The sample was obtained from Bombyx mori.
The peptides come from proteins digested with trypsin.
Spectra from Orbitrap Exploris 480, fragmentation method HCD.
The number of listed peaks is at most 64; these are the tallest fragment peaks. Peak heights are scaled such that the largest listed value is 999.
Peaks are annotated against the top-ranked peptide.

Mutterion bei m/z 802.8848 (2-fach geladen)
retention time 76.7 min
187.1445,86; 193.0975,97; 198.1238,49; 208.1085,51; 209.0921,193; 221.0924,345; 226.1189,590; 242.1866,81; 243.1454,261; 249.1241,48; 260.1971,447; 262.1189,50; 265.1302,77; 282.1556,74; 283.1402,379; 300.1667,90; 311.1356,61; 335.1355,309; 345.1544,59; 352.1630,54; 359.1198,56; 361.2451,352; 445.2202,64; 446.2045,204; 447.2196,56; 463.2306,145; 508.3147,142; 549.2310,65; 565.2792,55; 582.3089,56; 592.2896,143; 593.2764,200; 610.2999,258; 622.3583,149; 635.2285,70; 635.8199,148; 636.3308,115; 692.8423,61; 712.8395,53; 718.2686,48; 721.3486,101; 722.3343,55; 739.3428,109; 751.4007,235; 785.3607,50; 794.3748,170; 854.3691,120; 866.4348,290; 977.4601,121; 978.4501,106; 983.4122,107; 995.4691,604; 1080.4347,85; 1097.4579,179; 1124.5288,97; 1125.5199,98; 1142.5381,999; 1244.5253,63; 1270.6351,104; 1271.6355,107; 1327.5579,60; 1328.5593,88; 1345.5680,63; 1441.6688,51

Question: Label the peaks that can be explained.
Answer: 260.1971 = y2; 361.2451 = y3; 508.3147 = y4; 622.3583 = y5; 751.4007 = y6; 866.4348 = y7; 995.4691 = y8; 1142.5381 = y9; 1270.6351 = y10; 635.8199 = y10(2+); 692.8423 = y11(2+); 721.3486 = y12(2+); 221.0924 = b2; 335.1355 = b3; 463.2306 = b4; 610.2999 = b5; 739.3428 = b6; 854.3691 = b7; 983.4122 = b8; 1097.4579 = b9; 549.2310 = b9(2+); 1244.5253 = b10; 1345.5680 = b11; 242.1866 = y2-H2O; 977.4601 = y8-H2O; 978.4501 = y8-NH3; 1124.5288 = y9-H2O; 1125.5199 = y9-NH3; 712.8395 = y12-NH3(2+); 445.2202 = b4-H2O; 446.2045 = b4-NH3; 592.2896 = b5-H2O; 593.2764 = b5-NH3; 1080.4347 = b9-NH3; 1327.5579 = b11-H2O; 193.0975 = a2; 794.3748 = parent-NH3(2+); 243.1454 = internal-NK; 249.1241 = internal-FT; 262.1189 = internal-NF; 300.1667 = internal-GNK; 359.1198 = internal-DEN; 1271.6355 = y10 13C; 1328.5593 = b11-H2O 13C

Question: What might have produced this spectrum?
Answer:
1. YGNKFEDENFTLK (99%)

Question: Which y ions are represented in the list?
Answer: y2, y3, y4, y5, y6, y7, y8, y9, y10, y11 and y12.

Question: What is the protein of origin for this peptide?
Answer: Peptidyl-prolyl cis-trans isomerase (692737, Q56C53), residues 79 to 91; number of other genes with the same peptide: 1.